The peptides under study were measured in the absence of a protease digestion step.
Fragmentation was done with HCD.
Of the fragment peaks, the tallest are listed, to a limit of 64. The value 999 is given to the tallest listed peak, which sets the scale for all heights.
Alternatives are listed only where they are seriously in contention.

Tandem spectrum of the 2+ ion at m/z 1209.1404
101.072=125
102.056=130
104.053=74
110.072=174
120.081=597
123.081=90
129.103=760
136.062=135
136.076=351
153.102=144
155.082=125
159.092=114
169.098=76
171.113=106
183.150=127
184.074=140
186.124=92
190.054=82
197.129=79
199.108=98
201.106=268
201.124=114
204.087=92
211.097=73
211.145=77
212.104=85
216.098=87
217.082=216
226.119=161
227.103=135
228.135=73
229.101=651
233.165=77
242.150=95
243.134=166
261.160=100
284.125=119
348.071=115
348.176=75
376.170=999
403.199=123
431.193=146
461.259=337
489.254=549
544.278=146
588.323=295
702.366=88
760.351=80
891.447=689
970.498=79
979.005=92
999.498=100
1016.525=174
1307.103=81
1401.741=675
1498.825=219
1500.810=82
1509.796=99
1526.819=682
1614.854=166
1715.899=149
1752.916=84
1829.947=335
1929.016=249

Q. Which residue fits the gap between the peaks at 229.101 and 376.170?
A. The distance between the peaks is 147.069, which fits the residue mass of phenylalanine (F), 147.068.

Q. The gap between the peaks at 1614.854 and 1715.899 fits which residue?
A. The match is threonine (T): gap 101.045, residue mass 101.048.

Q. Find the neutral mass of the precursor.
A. 2416.266 Da, where the mass equals 2 times (m/z − 1.00728).

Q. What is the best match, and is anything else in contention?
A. PMFIVNTNVPRASVPEGFLSEL [99%]

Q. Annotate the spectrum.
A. 376.170 is b3, 891.447 is y8, 1526.819 is b14, 1401.741 is y13, 229.101 is b2, 120.081 is immonium F, 489.254 is b4, 461.259 is y4, 1829.947 is y17, 588.323 is b5, 201.106 is a2, 1929.016 is y18, 1498.825 is a14, 217.082 is int. SE, 1016.525 is b9, 243.134 is y2-18, 1614.854 is y15, 1715.899 is y16, 431.193 is int. PEGF, 544.278 is int. PEGFL, 227.103 is int. PE, 102.056 is immonium E, 284.125 is int. PEG, 201.124 is int. LS, 261.160 is int. FI, 999.498 is b9-17, 1509.796 is b14-17, 199.108 is int. PE-28, 979.005 is b18^2, 702.366 is b6, 216.098 is int. NT, 1752.916 is b16, 1500.810 is y14, 197.129 is int. VP, 970.498 is b18-17^2, 233.165 is int. FI-28, 348.176 is y3, 104.053 is immonium M

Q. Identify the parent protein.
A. Macrophage migration inhibitory factor (Mif, P34884), residues 2 to 23.

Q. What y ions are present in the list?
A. y3, y4, y8, y13, y14, y15, y16, y17 and y18.

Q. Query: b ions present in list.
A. b2, b3, b4, b5, b6, b9, b14, b16 and b18.